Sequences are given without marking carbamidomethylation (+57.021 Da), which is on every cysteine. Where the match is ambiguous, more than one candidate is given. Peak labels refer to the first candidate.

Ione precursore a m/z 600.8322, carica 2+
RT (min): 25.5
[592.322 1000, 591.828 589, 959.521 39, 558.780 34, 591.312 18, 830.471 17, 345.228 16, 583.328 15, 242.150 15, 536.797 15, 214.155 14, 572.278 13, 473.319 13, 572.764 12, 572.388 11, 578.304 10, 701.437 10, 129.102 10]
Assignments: y3 +GLR 345.228 | y4 +K 473.319 | y5 +V 572.388 | y6 +E 701.437 | y7 +E 830.471 | y8 +E 959.521 | y9++ +L 536.797 | b2 +QL 242.150 | a2 214.155 | p-H2O++ 591.828 | p-NH3++ 592.322
Interpretation: QLEEEVKGLR, probability 99%
Modifications: none
Calculated mass: 1199.6510 Da
Precursor error: -1.0 ppm
Measured neutral mass: 1199.650 Da

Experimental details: Sample conditions: run type: standard. Ion dissociation was performed by HCD. These are synthetic peptides, not a digest.